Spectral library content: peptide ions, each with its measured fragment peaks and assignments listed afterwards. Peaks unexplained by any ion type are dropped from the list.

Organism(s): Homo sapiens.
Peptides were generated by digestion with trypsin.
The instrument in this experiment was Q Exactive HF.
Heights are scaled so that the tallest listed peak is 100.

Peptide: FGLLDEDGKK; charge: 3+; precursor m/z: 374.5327
84.045 <2> <E-H2O immonium>
84.081 <12> <K-NH3 immonium>
86.097 <56> <L/I immonium>
88.040 <4> <D immonium>
102.055 <5> <E immonium>
120.081 <100> <F immonium>
129.102 <18> <y1-H2O>
130.086 <6> <y1-NH3>
143.118 <28> <internal-GL-CO>
147.113 <9> <y1>
166.619 <2> <y3(2+)>
171.113 <10> <internal-GL>
177.102 <5> <a2>
186.123 <4> <internal-GK>
201.124 <3> <internal-LD-CO>
205.097 <7> <b2>
229.119 <3> <internal-LD>
301.152 <2> <internal-DGK>
318.179 <4> <b3>
332.229 <8> <y3>
402.709 <4> <y7(2+)>
447.256 <5> <y4>
487.765 <3> <y9(2+)>
558.286 <3> <y5-H2O>
576.298 <8> <y5>
673.317 <2> <y6-H2O>
691.326 <22> <y6>
804.409 <19> <y7>
P(correct): 99%